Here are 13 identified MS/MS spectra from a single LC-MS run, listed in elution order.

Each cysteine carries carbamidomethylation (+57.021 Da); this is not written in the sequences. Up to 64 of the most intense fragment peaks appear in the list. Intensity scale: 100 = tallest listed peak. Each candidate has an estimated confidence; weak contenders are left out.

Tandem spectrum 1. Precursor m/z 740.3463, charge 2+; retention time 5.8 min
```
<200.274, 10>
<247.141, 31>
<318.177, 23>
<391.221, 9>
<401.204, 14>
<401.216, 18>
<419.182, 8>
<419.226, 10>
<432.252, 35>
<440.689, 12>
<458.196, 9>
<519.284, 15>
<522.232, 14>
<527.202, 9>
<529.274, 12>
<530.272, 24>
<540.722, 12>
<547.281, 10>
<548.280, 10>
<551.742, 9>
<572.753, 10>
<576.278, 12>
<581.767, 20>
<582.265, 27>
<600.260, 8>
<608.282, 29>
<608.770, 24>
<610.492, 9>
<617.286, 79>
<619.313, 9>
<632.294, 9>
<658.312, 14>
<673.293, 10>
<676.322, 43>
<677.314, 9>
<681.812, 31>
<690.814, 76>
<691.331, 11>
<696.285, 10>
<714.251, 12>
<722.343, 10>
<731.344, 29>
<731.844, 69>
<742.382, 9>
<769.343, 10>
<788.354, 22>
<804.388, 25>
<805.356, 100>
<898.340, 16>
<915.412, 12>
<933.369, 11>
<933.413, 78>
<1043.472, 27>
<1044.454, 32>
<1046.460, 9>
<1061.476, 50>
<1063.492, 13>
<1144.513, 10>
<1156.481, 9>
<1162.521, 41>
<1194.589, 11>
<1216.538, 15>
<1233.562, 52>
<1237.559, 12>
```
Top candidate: VFATQQEEDREK
Certainty: high
Competing matches: none in contention
PTMs: none | Monoisotopic mass: 1478.7001 Da
Peak assignments: 247.141 b2, 318.177 b3, 401.216 b4-H2O, 419.226 b4, 432.252 y3, 519.284 a5, 522.232 y8-H2O²⁺, 529.274 b5-H2O, 547.281 b5, 572.753 y9-H2O²⁺, 581.767 y9²⁺, 582.265 y9²⁺+i, 608.282 y10-H2O²⁺, 608.770 y10-NH3²⁺, 617.286 y10²⁺, 658.312 b6-NH3, 676.322 y5, 681.812 y11-H2O²⁺, 690.814 y11²⁺, 731.344 p-H2O²⁺, 731.844 p-NH3²⁺, 804.388 b7, 805.356 y6, 915.412 b8-H2O, 933.413 b8, 1043.472 y8-H2O, 1044.454 y8-NH3, 1061.476 y8, 1144.513 y9-H2O, 1162.521 y9, 1216.538 y10-NH3, 1233.562 y10

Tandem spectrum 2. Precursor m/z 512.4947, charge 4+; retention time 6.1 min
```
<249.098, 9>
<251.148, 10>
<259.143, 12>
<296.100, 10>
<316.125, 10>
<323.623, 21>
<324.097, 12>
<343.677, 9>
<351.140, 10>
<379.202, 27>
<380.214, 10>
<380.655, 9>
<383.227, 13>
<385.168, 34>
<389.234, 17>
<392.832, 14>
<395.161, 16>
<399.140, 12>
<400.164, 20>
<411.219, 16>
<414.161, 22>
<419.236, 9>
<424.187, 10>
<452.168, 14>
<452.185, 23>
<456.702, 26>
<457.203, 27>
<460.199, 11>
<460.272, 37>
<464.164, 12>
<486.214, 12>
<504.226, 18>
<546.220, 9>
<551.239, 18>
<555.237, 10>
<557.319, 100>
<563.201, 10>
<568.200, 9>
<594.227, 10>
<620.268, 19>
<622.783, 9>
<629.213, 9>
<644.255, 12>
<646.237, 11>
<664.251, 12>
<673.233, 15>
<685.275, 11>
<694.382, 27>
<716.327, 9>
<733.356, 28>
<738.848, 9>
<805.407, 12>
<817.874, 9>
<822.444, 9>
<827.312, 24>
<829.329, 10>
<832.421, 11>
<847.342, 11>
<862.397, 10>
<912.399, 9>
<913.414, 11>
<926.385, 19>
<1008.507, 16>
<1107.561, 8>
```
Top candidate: IHQHTCYVGEQHPALEK
Certainty: high
Competing matches: none in contention
PTMs: only the fixed ones | Monoisotopic mass: 2045.9741 Da
Peak assignments: 251.148 b2, 379.202 b3, 380.655 b6-NH3²⁺, 389.234 y3, 395.161 internal-EQH, 399.140 internal-HTC, 411.219 internal-PALE, 419.236 internal-HPAL, 452.185 internal-GEQH, 460.272 y4, 504.226 internal-HQHT, 557.319 y5, 694.382 y6, 805.407 y7-NH3, 822.444 y7, 1008.507 y9, 1107.561 y10

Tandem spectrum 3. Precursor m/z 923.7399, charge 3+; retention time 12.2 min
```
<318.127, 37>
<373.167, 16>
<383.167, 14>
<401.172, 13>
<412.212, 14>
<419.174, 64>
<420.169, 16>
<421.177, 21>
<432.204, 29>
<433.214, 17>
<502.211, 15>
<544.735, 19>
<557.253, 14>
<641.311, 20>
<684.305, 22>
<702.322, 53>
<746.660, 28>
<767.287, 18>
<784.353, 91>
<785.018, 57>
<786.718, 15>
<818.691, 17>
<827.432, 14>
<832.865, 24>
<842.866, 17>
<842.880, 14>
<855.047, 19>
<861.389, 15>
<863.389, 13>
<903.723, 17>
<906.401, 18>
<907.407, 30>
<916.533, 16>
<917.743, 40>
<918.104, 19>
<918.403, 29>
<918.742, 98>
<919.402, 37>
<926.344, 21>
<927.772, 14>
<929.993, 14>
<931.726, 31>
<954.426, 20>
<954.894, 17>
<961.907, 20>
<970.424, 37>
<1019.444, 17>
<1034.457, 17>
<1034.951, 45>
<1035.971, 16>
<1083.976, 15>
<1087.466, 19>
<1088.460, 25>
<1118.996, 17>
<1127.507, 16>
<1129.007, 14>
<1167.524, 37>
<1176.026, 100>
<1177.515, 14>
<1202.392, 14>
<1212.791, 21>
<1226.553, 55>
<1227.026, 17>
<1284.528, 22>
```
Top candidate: STETPSVQQEPATHTAQDQATEPCR
Certainty: fairly high
Competing matches: none in contention
PTMs: only the fixed ones | Monoisotopic mass: 2768.2308 Da
Peak assignments: 318.127 b3, 401.172 b4-H2O, 419.174 b4, 432.204 y3, 684.305 b7-H2O, 702.322 b7, 784.353 y14-H2O²⁺, 832.865 y15-H2O²⁺, 861.389 y7, 906.401 y16²⁺, 917.743 p-H2O³⁺, 961.907 y17-NH3²⁺, 970.424 y17²⁺, 1034.457 y18²⁺, 1083.976 y19²⁺, 1087.466 b10, 1118.996 y20-NH3²⁺, 1127.507 y20²⁺, 1167.524 b11-NH3, 1176.026 y21²⁺, 1226.553 y22²⁺

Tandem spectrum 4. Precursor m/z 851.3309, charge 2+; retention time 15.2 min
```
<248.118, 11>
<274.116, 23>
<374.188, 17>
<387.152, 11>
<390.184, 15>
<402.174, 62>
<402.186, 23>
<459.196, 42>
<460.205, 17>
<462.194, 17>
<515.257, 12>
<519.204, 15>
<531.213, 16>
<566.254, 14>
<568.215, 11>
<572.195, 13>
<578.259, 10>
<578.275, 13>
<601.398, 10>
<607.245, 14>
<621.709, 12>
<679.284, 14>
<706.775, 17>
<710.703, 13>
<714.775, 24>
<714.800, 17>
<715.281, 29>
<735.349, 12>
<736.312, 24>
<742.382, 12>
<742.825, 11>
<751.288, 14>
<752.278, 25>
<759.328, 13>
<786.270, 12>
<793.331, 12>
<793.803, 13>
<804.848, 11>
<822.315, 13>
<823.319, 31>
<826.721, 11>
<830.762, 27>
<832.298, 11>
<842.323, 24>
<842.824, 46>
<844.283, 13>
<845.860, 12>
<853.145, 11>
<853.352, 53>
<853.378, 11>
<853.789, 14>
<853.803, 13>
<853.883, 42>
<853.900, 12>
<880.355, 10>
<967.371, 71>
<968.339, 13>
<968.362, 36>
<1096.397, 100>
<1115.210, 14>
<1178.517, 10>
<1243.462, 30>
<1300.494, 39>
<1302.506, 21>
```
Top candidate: CLQGFEGSACQCER
Certainty: high
Competing matches: none in contention
PTMs: only the fixed ones | Monoisotopic mass: 1700.6705 Da
Peak assignments: 274.116 b2, 374.188 a3, 402.186 b3, 459.196 b4, 462.194 internal-QGFE, 714.775 y12²⁺, 715.281 y12²⁺+i, 752.278 y5, 823.319 y6, 842.323 p-H2O²⁺, 842.824 p-NH3²⁺, 967.371 y8, 1096.397 y9, 1243.462 y10, 1300.494 y11

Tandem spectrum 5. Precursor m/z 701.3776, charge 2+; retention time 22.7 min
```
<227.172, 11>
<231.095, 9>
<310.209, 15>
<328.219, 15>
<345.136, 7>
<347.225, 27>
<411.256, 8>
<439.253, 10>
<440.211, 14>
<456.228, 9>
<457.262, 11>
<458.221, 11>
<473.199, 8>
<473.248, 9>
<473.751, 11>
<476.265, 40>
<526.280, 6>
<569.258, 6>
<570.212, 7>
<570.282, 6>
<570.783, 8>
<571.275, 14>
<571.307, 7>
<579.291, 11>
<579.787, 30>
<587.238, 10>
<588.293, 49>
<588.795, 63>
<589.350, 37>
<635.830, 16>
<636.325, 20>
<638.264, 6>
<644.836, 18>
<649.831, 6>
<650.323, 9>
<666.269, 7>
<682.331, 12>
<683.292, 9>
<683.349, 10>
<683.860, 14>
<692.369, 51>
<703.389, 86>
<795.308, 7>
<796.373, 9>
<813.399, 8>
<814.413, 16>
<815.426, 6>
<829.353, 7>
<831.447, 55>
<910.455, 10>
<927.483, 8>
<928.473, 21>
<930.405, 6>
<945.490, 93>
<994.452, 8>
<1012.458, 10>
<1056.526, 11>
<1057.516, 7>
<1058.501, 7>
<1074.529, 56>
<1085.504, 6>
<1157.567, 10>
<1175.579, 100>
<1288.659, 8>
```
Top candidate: LLTENQNLETVK
Certainty: high
Competing matches: none in contention
PTMs: none | Monoisotopic mass: 1400.7511 Da
Peak assignments: 227.172 b2, 231.095 internal-TE, 310.209 b3-H2O, 328.219 b3, 345.136 internal-TEN, 347.225 y3, 439.253 b4-H2O, 457.262 b4, 458.221 internal-LTEN, 473.248 y8²⁺, 473.751 y8²⁺+i, 476.265 y4, 571.307 b5, 579.291 y10-H2O²⁺, 588.293 y10²⁺, 588.795 y10²⁺+i, 589.350 y5, 635.830 y11-H2O²⁺, 636.325 y11-NH3²⁺, 644.836 y11²⁺, 682.331 b6-NH3, 692.369 p-H2O²⁺, 703.389 y6, 796.373 b7-NH3, 813.399 b7, 814.413 y7-NH3, 831.447 y7, 927.483 y8-H2O, 945.490 y8, 1056.526 y9-H2O, 1074.529 y9, 1157.567 y10-H2O, 1175.579 y10, 1288.659 y11

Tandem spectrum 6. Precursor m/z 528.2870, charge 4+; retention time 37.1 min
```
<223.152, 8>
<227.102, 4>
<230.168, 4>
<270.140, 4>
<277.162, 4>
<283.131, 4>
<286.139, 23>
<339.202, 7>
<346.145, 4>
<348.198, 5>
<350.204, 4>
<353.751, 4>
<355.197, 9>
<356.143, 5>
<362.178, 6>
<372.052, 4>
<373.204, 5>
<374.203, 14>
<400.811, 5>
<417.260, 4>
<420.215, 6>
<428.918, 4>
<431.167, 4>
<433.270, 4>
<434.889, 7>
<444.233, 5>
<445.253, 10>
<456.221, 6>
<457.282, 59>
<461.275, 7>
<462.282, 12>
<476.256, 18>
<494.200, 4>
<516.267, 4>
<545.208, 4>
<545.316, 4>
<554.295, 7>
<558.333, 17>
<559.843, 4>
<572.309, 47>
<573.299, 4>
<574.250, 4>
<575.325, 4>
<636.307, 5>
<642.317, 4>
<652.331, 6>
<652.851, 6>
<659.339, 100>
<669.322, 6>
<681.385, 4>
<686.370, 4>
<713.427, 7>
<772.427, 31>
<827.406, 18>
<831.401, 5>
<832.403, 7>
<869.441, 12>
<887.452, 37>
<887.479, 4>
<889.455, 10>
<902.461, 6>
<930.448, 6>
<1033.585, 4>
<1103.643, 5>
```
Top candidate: HIPIPHIPQIHPEEVPEK
Certainty: fairly high
Competing matches: none in contention
PTMs: none | Monoisotopic mass: 2109.1371 Da
Peak assignments: 223.152 a2, 348.198 b3, 355.197 y3-H2O, 373.204 y3, 434.889 y11³⁺, 558.333 b5, 827.406 y7, 1033.585 b9

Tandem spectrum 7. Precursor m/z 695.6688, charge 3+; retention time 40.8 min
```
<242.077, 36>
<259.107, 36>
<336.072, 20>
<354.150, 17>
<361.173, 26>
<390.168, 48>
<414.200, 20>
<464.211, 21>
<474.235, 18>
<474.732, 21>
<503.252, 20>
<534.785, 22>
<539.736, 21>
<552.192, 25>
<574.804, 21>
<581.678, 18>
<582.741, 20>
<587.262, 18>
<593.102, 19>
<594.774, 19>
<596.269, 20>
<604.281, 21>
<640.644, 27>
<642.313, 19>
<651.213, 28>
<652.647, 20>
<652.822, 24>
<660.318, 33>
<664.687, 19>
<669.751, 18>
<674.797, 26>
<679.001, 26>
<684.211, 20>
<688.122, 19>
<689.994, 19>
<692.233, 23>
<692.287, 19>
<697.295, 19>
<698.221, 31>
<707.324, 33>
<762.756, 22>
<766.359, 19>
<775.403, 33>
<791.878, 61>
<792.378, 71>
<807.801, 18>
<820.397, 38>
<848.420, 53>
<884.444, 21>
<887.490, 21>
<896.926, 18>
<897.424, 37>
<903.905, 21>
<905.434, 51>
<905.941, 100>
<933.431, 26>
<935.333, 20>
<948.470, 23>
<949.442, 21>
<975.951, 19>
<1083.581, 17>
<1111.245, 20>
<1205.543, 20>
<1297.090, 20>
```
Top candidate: FQNLTYLEQQLEEHHR
Certainty: fairly high
Competing matches: none in contention
PTMs: none | Monoisotopic mass: 2084.0076 Da
Peak assignments: 259.107 b2-NH3, 390.168 b3, 474.732 y7²⁺, 503.252 b4, 594.774 y9-NH3²⁺, 689.994 p-NH3³⁺, 707.324 y5, 791.878 y12²⁺, 792.378 y12²⁺+i, 820.397 y6, 848.420 y13²⁺, 896.926 y14-NH3²⁺, 897.424 y14-NH3²⁺+i, 905.434 y14²⁺, 905.941 y14²⁺+i, 948.470 y7, 1205.543 y9

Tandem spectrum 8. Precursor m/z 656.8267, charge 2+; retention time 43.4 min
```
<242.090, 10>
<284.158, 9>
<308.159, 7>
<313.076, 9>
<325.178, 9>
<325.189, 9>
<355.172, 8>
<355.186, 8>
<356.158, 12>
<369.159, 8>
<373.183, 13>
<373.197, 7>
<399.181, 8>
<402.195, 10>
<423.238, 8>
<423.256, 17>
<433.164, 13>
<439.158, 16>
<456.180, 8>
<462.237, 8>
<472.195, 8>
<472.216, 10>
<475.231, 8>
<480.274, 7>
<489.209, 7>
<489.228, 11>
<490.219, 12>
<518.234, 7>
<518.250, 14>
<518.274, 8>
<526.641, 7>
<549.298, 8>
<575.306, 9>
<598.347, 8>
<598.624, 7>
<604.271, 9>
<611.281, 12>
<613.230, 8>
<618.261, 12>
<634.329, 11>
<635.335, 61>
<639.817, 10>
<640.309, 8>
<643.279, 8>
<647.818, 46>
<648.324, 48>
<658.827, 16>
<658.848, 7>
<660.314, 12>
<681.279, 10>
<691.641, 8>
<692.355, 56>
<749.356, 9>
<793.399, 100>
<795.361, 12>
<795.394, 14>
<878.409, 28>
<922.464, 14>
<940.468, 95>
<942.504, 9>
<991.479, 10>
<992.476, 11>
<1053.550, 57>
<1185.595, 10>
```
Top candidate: QMIFTGPDYIK
Certainty: high
Competing matches: none in contention
PTMs: none | Monoisotopic mass: 1311.6533 Da
Peak assignments: 356.158 b3-NH3, 373.183 b3, 423.256 y3, 433.164 internal-GPDY, 489.228 internal-PDYI, 518.274 y9-H2O²⁺, 604.271 b5-NH3, 635.335 y5, 647.818 p-H2O²⁺, 648.324 p-H2O²⁺+i, 660.314 b6-H2O, 692.355 y6, 793.399 y7, 922.464 y8-H2O, 940.468 y8, 1053.550 y9

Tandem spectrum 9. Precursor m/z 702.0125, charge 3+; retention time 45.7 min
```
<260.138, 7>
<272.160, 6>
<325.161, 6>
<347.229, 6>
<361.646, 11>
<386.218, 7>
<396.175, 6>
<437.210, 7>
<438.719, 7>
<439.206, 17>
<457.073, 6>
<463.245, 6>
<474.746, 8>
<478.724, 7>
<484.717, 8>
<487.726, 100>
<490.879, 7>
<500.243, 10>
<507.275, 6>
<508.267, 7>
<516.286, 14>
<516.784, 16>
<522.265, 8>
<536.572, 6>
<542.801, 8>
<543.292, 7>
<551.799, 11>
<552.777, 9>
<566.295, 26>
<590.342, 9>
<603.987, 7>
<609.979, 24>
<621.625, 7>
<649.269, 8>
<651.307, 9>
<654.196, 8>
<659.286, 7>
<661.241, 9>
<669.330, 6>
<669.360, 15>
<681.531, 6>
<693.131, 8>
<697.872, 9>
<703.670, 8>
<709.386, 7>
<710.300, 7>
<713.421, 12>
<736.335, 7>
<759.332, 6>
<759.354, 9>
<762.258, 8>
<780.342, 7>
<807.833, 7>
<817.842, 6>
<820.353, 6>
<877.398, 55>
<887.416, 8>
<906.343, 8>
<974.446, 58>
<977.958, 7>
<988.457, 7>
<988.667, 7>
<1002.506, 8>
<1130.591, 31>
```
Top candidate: KFWKPGDSLAPPEVDFDR
Certainty: fairly high
Competing matches: none in contention
PTMs: none | Monoisotopic mass: 2103.0425 Da
Peak assignments: 272.160 internal-SLA, 437.210 y3, 439.206 y7²⁺, 478.724 y8-H2O²⁺, 487.726 y8²⁺, 590.342 b4, 651.307 y5, 780.342 y6, 877.398 y7, 974.446 y8, 988.457 y17²⁺, 1130.591 b10

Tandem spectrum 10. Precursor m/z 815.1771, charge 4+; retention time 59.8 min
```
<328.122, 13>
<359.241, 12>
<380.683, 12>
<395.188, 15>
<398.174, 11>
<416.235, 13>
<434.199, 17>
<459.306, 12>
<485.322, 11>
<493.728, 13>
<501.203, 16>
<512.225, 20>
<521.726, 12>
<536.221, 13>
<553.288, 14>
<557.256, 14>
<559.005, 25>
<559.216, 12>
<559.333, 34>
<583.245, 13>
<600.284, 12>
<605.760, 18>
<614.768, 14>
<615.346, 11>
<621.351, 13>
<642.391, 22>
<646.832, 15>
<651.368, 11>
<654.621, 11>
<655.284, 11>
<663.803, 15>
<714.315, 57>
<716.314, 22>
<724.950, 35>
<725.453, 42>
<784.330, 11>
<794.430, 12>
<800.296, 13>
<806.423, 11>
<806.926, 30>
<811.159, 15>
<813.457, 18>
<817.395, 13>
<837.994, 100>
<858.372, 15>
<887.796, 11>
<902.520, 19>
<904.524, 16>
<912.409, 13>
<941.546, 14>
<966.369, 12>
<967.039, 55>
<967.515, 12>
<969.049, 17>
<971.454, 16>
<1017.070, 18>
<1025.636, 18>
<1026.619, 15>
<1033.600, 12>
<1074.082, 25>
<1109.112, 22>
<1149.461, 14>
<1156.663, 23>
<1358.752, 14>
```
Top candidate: KPDCVNPTEANVEEPEPALLIKPEDIVLK
Certainty: fairly high
Competing matches: none in contention
PTMs: only the fixed ones | Monoisotopic mass: 3256.6901 Da
Peak assignments: 395.188 internal-PEPA, 501.203 b4, 512.225 b9-H2O²⁺, 559.005 y15³⁺, 583.245 b5-NH3, 600.284 b5, 621.351 internal-PEPALL, 714.315 b6, 724.950 y13²⁺, 725.453 y13²⁺+i, 813.457 y7, 837.994 y15²⁺, 902.520 y16²⁺, 912.409 b8, 941.546 y8, 967.039 y17²⁺, 1109.112 y20²⁺

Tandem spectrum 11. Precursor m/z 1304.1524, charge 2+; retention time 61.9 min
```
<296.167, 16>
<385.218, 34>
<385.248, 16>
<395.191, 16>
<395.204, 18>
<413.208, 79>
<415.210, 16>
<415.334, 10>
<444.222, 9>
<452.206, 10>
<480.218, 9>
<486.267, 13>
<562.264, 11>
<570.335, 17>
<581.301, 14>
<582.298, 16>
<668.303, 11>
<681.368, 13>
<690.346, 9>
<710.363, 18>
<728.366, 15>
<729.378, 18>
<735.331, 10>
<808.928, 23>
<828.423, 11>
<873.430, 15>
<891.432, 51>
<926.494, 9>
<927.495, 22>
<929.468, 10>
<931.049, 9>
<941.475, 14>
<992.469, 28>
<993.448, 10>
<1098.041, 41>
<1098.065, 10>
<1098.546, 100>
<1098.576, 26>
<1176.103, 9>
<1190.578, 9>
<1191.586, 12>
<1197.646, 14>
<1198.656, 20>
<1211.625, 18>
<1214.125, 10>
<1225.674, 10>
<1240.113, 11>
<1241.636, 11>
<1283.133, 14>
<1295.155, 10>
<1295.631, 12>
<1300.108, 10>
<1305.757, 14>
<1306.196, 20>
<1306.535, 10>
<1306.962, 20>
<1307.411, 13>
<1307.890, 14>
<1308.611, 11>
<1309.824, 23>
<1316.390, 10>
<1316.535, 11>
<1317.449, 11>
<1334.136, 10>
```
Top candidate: AGGAGVPAFYTPTGYGTLVQEGGAPIR
Certainty: fairly high
Competing matches: none in contention
PTMs: none | Monoisotopic mass: 2606.3129 Da
Peak assignments: 385.218 a6, 385.248 y3, 395.204 b6-H2O, 413.208 b6, 570.335 y6, 581.301 b8, 681.368 y7-H2O, 710.363 b9-H2O, 728.366 b9, 873.430 b10-H2O, 891.432 b10, 926.494 y9, 992.469 b11, 1098.065 y21²⁺, 1098.576 y21²⁺+i, 1176.103 y23²⁺, 1190.578 b13, 1191.586 b13+i, 1197.646 y12, 1198.656 y12+i, 1211.625 y24²⁺, 1240.113 y25²⁺, 1295.155 p-H2O²⁺, 1295.631 p-NH3²⁺

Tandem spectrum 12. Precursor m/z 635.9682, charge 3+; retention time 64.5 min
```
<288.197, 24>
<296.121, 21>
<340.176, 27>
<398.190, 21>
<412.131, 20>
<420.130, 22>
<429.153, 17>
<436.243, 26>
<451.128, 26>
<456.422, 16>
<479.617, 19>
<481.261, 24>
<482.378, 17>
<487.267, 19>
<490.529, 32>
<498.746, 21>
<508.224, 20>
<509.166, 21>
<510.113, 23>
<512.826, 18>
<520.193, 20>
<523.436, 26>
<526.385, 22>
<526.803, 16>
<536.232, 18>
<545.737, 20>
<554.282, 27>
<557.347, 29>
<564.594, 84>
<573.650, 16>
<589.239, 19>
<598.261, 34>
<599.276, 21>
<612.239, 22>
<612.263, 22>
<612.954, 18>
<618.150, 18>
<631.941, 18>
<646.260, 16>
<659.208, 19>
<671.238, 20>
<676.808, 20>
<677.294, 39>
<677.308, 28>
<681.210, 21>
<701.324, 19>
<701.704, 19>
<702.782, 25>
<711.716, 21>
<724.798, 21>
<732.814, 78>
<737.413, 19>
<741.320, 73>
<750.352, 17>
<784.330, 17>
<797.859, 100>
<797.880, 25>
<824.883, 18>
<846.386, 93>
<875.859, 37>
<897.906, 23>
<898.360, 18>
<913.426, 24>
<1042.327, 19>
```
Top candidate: LTPLEACAHSFFDELR
Certainty: fairly high
Competing matches: none in contention
PTMs: only the fixed ones | Monoisotopic mass: 1904.9091 Da
Peak assignments: 288.197 y2, 340.176 y5²⁺, 564.594 y14³⁺, 676.808 y11²⁺, 677.308 y11²⁺+i, 732.814 y12-NH3²⁺, 741.320 y12²⁺, 797.859 y13²⁺, 846.386 y14²⁺, 913.426 y7

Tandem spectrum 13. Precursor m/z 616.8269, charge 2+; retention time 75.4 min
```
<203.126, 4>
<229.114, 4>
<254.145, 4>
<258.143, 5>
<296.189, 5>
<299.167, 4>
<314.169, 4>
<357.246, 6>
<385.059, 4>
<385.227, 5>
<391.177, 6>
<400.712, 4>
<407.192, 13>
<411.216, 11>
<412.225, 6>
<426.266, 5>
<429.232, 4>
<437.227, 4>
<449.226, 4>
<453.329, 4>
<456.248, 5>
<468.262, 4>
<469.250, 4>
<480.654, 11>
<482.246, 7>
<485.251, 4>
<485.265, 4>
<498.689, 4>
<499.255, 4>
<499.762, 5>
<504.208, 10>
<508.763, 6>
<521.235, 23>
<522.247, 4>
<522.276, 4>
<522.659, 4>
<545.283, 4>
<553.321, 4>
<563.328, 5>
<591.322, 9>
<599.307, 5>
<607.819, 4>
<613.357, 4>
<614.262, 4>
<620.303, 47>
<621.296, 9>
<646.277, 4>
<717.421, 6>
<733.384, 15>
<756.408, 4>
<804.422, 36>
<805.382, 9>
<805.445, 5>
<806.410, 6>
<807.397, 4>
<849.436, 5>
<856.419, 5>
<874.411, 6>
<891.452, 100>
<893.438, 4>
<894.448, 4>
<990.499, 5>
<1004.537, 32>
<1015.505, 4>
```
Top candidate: DLLSALVNMEK
Certainty: high
Competing matches: none in contention
PTMs: none | Monoisotopic mass: 1231.6482 Da
Peak assignments: 229.114 b2, 258.143 y2-H2O, 407.192 y3, 411.216 b4-H2O, 429.232 b4, 437.227 y8-H2O²⁺, 504.208 y4-NH3, 521.235 y4, 607.819 p-H2O²⁺, 613.357 b6, 620.303 y5, 733.384 y6, 804.422 y7, 891.452 y8, 1004.537 y9

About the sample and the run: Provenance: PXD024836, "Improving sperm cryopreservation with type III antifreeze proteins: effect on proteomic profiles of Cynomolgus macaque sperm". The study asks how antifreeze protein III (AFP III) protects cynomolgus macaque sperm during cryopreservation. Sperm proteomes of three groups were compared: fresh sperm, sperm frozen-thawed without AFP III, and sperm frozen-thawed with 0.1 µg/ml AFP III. Experimental condition: organism: Macaca fascicularis; material: sperm. The protease here was trypsin. Spectra were acquired on timsTOF Pro.